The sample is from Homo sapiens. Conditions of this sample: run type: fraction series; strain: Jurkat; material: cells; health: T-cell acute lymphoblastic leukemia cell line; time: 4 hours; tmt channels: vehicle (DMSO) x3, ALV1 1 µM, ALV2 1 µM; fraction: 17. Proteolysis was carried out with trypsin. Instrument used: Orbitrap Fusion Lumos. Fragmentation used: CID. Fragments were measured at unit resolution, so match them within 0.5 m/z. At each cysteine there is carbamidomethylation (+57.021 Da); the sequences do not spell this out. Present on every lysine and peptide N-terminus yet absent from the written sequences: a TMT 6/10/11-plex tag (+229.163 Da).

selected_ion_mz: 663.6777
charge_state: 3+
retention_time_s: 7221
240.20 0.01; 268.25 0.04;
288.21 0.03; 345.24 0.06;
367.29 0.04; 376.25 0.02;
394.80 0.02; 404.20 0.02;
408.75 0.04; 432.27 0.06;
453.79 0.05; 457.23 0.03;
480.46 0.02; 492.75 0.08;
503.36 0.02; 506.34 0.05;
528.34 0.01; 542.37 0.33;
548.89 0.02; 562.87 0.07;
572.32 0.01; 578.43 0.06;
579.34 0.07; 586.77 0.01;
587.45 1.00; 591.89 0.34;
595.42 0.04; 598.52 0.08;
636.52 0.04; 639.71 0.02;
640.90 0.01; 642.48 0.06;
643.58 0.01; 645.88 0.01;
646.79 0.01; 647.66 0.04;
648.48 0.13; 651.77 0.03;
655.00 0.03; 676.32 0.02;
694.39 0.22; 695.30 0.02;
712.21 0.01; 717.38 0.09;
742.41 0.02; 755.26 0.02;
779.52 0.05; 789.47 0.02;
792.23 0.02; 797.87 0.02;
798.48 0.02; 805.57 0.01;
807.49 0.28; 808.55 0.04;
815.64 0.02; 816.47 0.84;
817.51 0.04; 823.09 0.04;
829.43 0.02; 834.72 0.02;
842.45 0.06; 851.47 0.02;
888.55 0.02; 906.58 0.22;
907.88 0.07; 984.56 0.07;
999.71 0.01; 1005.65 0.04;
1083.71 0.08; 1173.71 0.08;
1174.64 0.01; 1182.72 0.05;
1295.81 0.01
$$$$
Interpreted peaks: y2 = 288.21; y3 = 345.24; y4 = 432.27; y5 = 579.34; y6 = 694.39; y7 = 807.49; y8 = 906.58; y8(2+) = 453.79; y9 = 1005.65; y11 = 1173.71; y11(2+) = 587.45; b5 = 717.38; b6 = 816.47; b8 = 984.56; b8(2+) = 492.75; b9 = 1083.71; b9(2+) = 542.37; b10 = 1182.72; b10(2+) = 591.89; b11 = 1295.81; b11(2+) = 648.48; b13(2+) = 779.52; b14(2+) = 823.09; y11-18(2+) = 578.43; b15-18(2+) = 842.45; y6+i = 695.30; y7+i = 808.55; b6+i = 817.51; y11+i = 1174.64
Match: GDEEGVPAVVIDM(ox)SGLR (0.99)
Chemical formula: C81[13C]4H142N21[15N]O30S
Monoisotopic mass: 1988.0087 Da
Precursor error: +1.3 ppm
Cleavages seen: 10 of 16
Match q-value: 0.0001
From protein: Plastin-2 (LCP1, P13796)
Species: Homo sapiens
Neutral mass: 1988.011 Da
Residues whose order the peaks leave open: G1-G5, P7-A8, L16-R17